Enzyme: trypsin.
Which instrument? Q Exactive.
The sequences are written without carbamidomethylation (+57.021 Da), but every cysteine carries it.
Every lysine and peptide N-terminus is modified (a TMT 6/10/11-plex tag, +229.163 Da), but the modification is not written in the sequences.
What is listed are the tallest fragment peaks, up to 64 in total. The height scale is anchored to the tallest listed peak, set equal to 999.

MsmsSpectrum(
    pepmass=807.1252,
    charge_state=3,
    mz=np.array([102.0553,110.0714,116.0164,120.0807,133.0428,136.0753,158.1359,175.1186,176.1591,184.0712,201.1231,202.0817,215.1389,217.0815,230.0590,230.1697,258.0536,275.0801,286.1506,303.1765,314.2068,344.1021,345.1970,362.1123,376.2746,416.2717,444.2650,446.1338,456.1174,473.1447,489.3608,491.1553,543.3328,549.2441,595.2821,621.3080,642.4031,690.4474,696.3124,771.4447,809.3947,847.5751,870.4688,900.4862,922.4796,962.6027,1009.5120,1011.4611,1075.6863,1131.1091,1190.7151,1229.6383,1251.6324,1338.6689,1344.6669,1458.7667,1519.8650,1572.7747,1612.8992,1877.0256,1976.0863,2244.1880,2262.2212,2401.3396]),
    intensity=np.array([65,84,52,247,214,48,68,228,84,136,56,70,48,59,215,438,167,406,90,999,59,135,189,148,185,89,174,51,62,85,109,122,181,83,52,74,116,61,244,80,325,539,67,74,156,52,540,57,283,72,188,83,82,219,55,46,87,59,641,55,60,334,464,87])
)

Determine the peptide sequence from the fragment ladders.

The precursor ion at m/z 807.1252 carries charge 3+, so its neutral mass is 2418.354 Da.

Starting from water plus a proton (19.018), the y series reads from the C-terminus:
y1 376.2746: +357.2568 = K(+229.16)
y3 847.5751: +471.3005 = perhaps K(+229.16) + N (order unknown)
y4 962.6027: +115.0276 = D
y5 1075.6863: +113.0836 = L/I
y6 1190.7151: +115.0288 = D
y(n) 1519.8650: +329.1499 = an unread stretch
y(n) 1877.0256: +357.1606 = an unread stretch
y(n) 1976.0863: +99.0607 = V
From the final y ion to the whole peptide (MH+): 443.27 = perhaps D + V, or L/I + T, after taking off the terminal +229.16 (order unknown)

b-ion series, N-terminus onward, starting at 1.007 (a proton):
b1 345.1970: +344.1897 = D with the terminal +229.16
b2 444.2650: +99.0680 = V
b3 543.3328: +99.0678 = V
b4 642.4031: +99.0703 = V
b5 771.4447: +129.0416 = E
b6 900.4862: +129.0415 = E
b(n) 1229.6383: +329.1521 = an unread stretch
b(n) 1344.6669: +115.0286 = D
b(n) 1572.7747: +228.1078 = perhaps D + L/I, or E + V, or M + P (order unknown)
End of the b ladder to MH+ - H2O: 828.58 = an unread stretch

Combined: DVVVEE<329.1521>DLD<471.3005>K. These steps give only the mass of each gap. I and L are not distinguished.

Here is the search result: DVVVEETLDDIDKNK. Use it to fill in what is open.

329.1521 Da is TLD, whose residues add up to 329.159.
471.3005 Da is K(tmt)N, whose residues add up to 471.301.
Its calculated mass is 2418.346 Da, and the precursor gives 2418.354.

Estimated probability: 0.99
Peak identities:
376.2746 y1
847.5751 y3
962.6027 y4
1075.6863 y5
1190.7151 y6
1519.8650 y9
1877.0256 y12
1976.0863 y13
345.1970 b1
444.2650 b2
543.3328 b3
642.4031 b4
771.4447 b5
900.4862 b6
1229.6383 b9
1344.6669 b10
1572.7747 b12
416.2717 a2
102.0553 imm. E
230.1697 cleaved tag